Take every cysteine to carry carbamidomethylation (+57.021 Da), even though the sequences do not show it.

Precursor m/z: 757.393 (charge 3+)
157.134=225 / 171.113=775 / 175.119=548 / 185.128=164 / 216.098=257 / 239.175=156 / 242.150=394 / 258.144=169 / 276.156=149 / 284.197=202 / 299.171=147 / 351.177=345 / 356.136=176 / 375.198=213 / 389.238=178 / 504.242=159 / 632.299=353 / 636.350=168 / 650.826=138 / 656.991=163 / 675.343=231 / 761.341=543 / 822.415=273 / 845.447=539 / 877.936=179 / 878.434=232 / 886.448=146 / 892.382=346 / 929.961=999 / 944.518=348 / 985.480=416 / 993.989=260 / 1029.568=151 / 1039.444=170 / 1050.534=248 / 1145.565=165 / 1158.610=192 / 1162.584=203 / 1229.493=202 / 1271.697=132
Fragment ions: internal AL-CO at 157.134, b2 at 171.113, internal AL at 185.128, internal QS at 216.098, internal LQ at 242.150, y2-H2O at 258.144, y2 at 276.156, b3 at 284.197, y3 at 389.238, y10²⁺ at 636.350, y13²⁺ at 822.415, y14-NH3²⁺ at 877.936, y14-NH3²⁺ isotope at 878.434, y14²⁺ at 886.448, y15²⁺ at 929.961, y16-NH3²⁺ at 985.480, y16²⁺ at 993.989, y8 at 1029.568, y17²⁺ at 1050.534, y9 at 1158.610, y10 at 1271.697
Possible identities: {"VALQSQENELEQQRVELEK": 0.99}
Modified residues: none
Chemical formula: C95H160N28O36
Bonds covered: 10 of 18
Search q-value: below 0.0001
Source protein: Membrane protein (VSAL_II0066, B6EQ53)
Order taken from the database: V1-A2, E7-E9, Q12-E16, E18-K19
Probably co-isolated: TGEVHDGESTTDFMEQEAER/3 at m/z 756.65, with y1 at 175.119, y3 at 375.198, y4 at 504.242, y5 at 632.299, y6 at 761.341, y7 at 892.382, y8 at 1039.444, b12 at 1229.493

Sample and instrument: The sample analysed here came from Aliivibrio salmonicida LFI1238. Sample details: strain: LFI1238; medium: minimal medium with 1% beta-chitin as sole carbon source; time: mid-exponential phase. The peptides come from proteins digested with trypsin. For these measurements the instrument was Q Exactive and fragmentation was done by HCD.